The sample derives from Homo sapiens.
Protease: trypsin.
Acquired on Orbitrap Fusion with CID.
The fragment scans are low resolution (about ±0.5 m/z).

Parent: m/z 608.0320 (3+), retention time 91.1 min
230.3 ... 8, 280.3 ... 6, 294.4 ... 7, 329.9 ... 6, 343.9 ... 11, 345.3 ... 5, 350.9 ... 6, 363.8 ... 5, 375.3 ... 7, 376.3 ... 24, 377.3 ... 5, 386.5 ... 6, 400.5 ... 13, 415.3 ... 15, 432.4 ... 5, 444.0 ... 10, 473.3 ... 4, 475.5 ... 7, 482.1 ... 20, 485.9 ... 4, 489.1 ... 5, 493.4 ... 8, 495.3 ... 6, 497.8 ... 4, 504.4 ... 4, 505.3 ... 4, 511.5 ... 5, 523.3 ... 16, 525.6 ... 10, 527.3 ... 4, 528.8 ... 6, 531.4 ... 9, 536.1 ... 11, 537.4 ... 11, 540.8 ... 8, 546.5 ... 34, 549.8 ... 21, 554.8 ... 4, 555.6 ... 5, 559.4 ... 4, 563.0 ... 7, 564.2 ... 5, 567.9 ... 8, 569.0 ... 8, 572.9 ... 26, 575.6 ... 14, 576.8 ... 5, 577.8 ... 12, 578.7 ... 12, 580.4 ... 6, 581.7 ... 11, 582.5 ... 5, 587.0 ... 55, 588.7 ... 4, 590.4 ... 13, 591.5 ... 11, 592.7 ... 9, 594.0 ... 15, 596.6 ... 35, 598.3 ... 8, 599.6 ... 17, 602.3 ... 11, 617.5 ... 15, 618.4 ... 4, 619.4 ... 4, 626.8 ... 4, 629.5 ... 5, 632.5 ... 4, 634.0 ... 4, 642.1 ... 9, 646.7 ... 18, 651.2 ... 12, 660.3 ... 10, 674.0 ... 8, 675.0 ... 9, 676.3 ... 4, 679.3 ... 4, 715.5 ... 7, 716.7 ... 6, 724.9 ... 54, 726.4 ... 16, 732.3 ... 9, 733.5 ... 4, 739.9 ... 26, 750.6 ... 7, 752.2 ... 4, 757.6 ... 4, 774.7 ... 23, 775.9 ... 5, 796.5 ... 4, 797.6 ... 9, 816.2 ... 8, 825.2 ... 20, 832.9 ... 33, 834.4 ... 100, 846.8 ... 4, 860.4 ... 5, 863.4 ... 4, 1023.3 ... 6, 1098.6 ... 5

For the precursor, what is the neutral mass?
1821.074 Da, which is the difference m/z − 1.00728 multiplied by 3.

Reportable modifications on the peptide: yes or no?
Affirmative: a TMT 6/10/11-plex tag on the N-terminus and a TMT 6/10/11-plex tag on K1.

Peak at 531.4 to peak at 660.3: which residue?
The separation is 128.9, consistent with glutamate (E) at residue mass 129.0.

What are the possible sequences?
(+229.16)-K(+229.16)VISYLEGEAVR (95%)

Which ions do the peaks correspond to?
739.9 (b9++), 572.9 (b6-H2O++), 646.7 (b7++), 400.5 (b3++), 343.9 (b2++), 602.3 (p-H2O+++), 581.7 (b6++), 660.3 (y6), 525.6 (b5++), 444.0 (b4++), 531.4 (y5), 675.0 (b8++), 569.0 (y10++), 345.3 (y3), 559.4 (a1)

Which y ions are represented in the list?
y3, y5, y6 and y10.

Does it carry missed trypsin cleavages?
The count is 1, after K1.